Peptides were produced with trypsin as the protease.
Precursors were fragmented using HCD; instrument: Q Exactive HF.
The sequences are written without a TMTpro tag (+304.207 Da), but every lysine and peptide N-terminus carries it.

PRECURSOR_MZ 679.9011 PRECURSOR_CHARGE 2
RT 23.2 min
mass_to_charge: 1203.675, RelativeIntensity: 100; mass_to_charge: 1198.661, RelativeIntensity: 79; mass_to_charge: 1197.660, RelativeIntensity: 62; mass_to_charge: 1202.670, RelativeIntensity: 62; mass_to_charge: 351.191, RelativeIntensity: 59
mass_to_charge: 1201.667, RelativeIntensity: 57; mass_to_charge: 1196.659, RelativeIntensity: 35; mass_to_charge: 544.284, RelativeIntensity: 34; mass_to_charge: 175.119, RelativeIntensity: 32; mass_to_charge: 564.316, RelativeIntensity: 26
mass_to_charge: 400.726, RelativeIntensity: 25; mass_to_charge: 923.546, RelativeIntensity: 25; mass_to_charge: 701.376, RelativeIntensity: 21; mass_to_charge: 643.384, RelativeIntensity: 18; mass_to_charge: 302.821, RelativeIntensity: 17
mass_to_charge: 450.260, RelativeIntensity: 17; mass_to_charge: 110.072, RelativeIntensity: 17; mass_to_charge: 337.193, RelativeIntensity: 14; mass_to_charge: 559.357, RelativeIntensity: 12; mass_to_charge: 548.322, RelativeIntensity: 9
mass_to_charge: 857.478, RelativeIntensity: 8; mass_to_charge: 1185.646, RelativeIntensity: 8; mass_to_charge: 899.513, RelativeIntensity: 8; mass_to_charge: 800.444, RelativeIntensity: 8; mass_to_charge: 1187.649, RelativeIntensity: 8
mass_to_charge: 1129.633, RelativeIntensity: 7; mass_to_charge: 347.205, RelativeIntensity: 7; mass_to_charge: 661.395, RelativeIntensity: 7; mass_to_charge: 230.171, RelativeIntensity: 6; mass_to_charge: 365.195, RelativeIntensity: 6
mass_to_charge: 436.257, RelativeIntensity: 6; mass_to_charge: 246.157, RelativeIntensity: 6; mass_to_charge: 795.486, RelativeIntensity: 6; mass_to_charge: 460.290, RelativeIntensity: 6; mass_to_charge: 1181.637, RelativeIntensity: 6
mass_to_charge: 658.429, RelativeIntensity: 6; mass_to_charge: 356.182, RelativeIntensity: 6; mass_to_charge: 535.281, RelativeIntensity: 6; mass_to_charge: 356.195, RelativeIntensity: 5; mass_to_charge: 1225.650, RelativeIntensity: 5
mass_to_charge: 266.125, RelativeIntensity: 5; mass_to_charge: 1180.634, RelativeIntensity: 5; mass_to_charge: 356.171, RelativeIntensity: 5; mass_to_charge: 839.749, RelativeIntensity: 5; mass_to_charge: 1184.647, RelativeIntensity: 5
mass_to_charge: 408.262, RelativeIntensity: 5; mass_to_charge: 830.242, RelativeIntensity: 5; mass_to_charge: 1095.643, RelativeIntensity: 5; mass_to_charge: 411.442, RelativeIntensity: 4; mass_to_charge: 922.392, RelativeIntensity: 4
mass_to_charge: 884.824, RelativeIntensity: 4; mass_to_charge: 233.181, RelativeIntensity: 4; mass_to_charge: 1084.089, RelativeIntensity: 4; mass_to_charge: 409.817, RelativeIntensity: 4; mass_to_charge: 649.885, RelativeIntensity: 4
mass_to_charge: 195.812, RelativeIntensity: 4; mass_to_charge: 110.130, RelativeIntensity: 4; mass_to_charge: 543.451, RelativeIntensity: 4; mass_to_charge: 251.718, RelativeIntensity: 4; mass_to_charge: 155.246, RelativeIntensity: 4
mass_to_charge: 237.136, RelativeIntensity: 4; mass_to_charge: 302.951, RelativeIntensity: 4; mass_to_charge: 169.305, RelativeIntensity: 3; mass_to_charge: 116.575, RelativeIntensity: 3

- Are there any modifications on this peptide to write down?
  No, none to report.

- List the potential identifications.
  MGAHVVLTAR [99%]

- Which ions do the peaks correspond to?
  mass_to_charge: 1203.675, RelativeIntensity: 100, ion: unassigned; mass_to_charge: 1198.661, RelativeIntensity: 79, ion: unassigned; mass_to_charge: 1197.660, RelativeIntensity: 62, ion: unassigned; mass_to_charge: 1202.670, RelativeIntensity: 62, ion: unassigned; mass_to_charge: 351.191, RelativeIntensity: 59, ion: unassigned
mass_to_charge: 1201.667, RelativeIntensity: 57, ion: unassigned; mass_to_charge: 1196.659, RelativeIntensity: 35, ion: unassigned; mass_to_charge: 544.284, RelativeIntensity: 34, ion: unassigned; mass_to_charge: 175.119, RelativeIntensity: 32, ion: y1; mass_to_charge: 564.316, RelativeIntensity: 26, ion: b3
mass_to_charge: 400.726, RelativeIntensity: 25, ion: b5^2+; mass_to_charge: 923.546, RelativeIntensity: 25, ion: y9; mass_to_charge: 701.376, RelativeIntensity: 21, ion: b4; mass_to_charge: 643.384, RelativeIntensity: 18, ion: unassigned; mass_to_charge: 302.821, RelativeIntensity: 17, ion: unassigned
mass_to_charge: 450.260, RelativeIntensity: 17, ion: b6^2+; mass_to_charge: 110.072, RelativeIntensity: 17, ion: immonium H; mass_to_charge: 337.193, RelativeIntensity: 14, ion: unassigned; mass_to_charge: 559.357, RelativeIntensity: 12, ion: y5; mass_to_charge: 548.322, RelativeIntensity: 9, ion: b8-H2O^2+
mass_to_charge: 857.478, RelativeIntensity: 8, ion: unassigned; mass_to_charge: 1185.646, RelativeIntensity: 8, ion: unassigned; mass_to_charge: 899.513, RelativeIntensity: 8, ion: b6; mass_to_charge: 800.444, RelativeIntensity: 8, ion: b5; mass_to_charge: 1187.649, RelativeIntensity: 8, ion: unassigned
mass_to_charge: 1129.633, RelativeIntensity: 7, ion: unassigned; mass_to_charge: 347.205, RelativeIntensity: 7, ion: y3; mass_to_charge: 661.395, RelativeIntensity: 7, ion: unassigned; mass_to_charge: 230.171, RelativeIntensity: 6, ion: unassigned; mass_to_charge: 365.195, RelativeIntensity: 6, ion: int. GAHV
mass_to_charge: 436.257, RelativeIntensity: 6, ion: b1; mass_to_charge: 246.157, RelativeIntensity: 6, ion: y2; mass_to_charge: 795.486, RelativeIntensity: 6, ion: y7; mass_to_charge: 460.290, RelativeIntensity: 6, ion: y4; mass_to_charge: 1181.637, RelativeIntensity: 6, ion: unassigned
mass_to_charge: 658.429, RelativeIntensity: 6, ion: y6; mass_to_charge: 356.182, RelativeIntensity: 6, ion: unassigned; mass_to_charge: 535.281, RelativeIntensity: 6, ion: unassigned; mass_to_charge: 356.195, RelativeIntensity: 5, ion: unassigned; mass_to_charge: 1225.650, RelativeIntensity: 5, ion: unassigned
mass_to_charge: 266.125, RelativeIntensity: 5, ion: int. GAH; mass_to_charge: 1180.634, RelativeIntensity: 5, ion: unassigned; mass_to_charge: 356.171, RelativeIntensity: 5, ion: unassigned; mass_to_charge: 839.749, RelativeIntensity: 5, ion: unassigned; mass_to_charge: 1184.647, RelativeIntensity: 5, ion: unassigned
mass_to_charge: 408.262, RelativeIntensity: 5, ion: a1; mass_to_charge: 830.242, RelativeIntensity: 5, ion: unassigned; mass_to_charge: 1095.643, RelativeIntensity: 5, ion: b8-H2O; mass_to_charge: 411.442, RelativeIntensity: 4, ion: unassigned; mass_to_charge: 922.392, RelativeIntensity: 4, ion: unassigned
mass_to_charge: 884.824, RelativeIntensity: 4, ion: unassigned; mass_to_charge: 233.181, RelativeIntensity: 4, ion: unassigned; mass_to_charge: 1084.089, RelativeIntensity: 4, ion: unassigned; mass_to_charge: 409.817, RelativeIntensity: 4, ion: unassigned; mass_to_charge: 649.885, RelativeIntensity: 4, ion: unassigned
mass_to_charge: 195.812, RelativeIntensity: 4, ion: unassigned; mass_to_charge: 110.130, RelativeIntensity: 4, ion: unassigned; mass_to_charge: 543.451, RelativeIntensity: 4, ion: unassigned; mass_to_charge: 251.718, RelativeIntensity: 4, ion: unassigned; mass_to_charge: 155.246, RelativeIntensity: 4, ion: unassigned
mass_to_charge: 237.136, RelativeIntensity: 4, ion: unassigned; mass_to_charge: 302.951, RelativeIntensity: 4, ion: unassigned; mass_to_charge: 169.305, RelativeIntensity: 3, ion: unassigned; mass_to_charge: 116.575, RelativeIntensity: 3, ion: unassigned

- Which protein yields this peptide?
  11-beta-hydroxysteroid dehydrogenase 1 (Hsd11b1, P50172), residues 57 to 66.

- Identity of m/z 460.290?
  The identity of the m/z 460.290 peak is y4: the last 4 residues (LTAR), charge 1+.